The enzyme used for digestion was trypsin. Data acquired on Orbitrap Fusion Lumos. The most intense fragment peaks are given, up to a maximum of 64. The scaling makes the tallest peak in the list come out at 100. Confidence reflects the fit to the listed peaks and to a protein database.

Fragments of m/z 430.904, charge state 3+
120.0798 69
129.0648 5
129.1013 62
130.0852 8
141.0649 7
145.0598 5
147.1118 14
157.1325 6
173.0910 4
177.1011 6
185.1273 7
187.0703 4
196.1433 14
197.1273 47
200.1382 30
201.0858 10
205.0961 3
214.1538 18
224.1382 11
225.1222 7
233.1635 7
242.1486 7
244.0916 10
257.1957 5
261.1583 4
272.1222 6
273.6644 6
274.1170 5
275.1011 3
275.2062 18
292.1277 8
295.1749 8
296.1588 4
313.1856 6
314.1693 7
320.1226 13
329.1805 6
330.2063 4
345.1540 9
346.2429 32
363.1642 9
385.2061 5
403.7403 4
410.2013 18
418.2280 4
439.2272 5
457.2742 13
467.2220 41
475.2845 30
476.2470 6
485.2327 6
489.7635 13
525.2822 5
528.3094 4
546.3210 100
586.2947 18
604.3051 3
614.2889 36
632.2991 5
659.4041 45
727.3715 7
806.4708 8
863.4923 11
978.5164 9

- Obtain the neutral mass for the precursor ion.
  The calculation (m/z − 1.00728) × 3 returns 1289.690 Da.

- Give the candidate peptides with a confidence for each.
  QLAN[Deamidated]GFLAEAKK
Estimated confidence: very strong

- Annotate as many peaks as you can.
  imm. F = 120.0798, y1-H2O = 129.1013, y1-NH3 = 130.0852, y1 = 147.1118, internal LA-CO = 157.1325, internal AE-CO = 173.0910, internal GF-CO = 177.1011, internal LA = 185.1273, internal AN[Deamidated] = 187.0703, internal AK = 200.1382, internal AE = 201.0858, internal GF = 205.0961, a2 = 214.1538, b2-H2O = 224.1382, b2-NH3 = 225.1222, internal FL-CO = 233.1635, b2 = 242.1486, internal AN[Deamidated]G = 244.0916, y2-H2O = 257.1957, internal FL = 261.1583, internal AEA = 272.1222, y5++ = 273.6644, y2 = 275.2062, b3-H2O = 295.1749, b3-NH3 = 296.1588, b3 = 313.1856, internal LAE = 314.1693, internal N[Deamidated]GF = 320.1226, internal EAK = 329.1805, y6++ = 330.2063, y3 = 346.2429, internal LAEA = 385.2061, y7++ = 403.7403, b4-H2O = 410.2013, y4-H2O = 457.2742, b5-H2O = 467.2220, y4 = 475.2845, b5 = 485.2327, y9++ = 489.7635, y10++ = 525.2822, y5-H2O = 528.3094, y5 = 546.3210, a6 = 604.3051, b6-H2O = 614.2889, b6 = 632.2991, y6 = 659.4041, b7-H2O = 727.3715, y7 = 806.4708, y8 = 863.4923, y9 = 978.5164